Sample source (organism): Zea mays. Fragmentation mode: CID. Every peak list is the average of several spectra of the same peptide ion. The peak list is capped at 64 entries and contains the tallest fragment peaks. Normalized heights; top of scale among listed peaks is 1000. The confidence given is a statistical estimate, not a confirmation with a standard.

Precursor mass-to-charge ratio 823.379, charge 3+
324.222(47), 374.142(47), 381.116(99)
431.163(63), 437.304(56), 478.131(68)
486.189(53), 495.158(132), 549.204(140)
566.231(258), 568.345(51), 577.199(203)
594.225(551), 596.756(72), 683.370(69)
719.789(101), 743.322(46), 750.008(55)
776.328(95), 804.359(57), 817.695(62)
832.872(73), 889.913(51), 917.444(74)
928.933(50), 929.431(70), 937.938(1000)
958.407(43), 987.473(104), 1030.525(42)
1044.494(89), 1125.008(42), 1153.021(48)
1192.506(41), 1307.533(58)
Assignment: YGC(cam)NVPLLLMN(deam)SFNTHDDTQK
Estimated probability: 0.99
Mods: carbamidomethylation on C3 and deamidation on N11; Chemical formula: C106H162N28O36S2
Annotated peaks: internal PLL 324.22, internal C(cam)NV 374.14, b3+ 381.12, internal GC(cam)NV 431.16, internal PLLL 437.30, b4-NH3+ 478.13, b4+ 495.16, a5+ 566.23, internal PLLLM 568.35, b5-NH3+ 577.20, b5+ 594.23, y10++ 596.76, internal PLLLMN(deam) 683.37, y12++ 719.79, y6+ 743.32, y19+++ 750.01, y13++ 776.33, b7+ 804.36, parent-NH3+++ 817.70, y14++ 832.87, b8+ 917.44, y16-H2O++ 928.93, y16-NH3++ 929.43, y16++ 937.94, y8+ 958.41, y17++ 987.47, b9+ 1030.53, y18++ 1044.49, y20++ 1153.02, y10+ 1192.51, y11+ 1307.53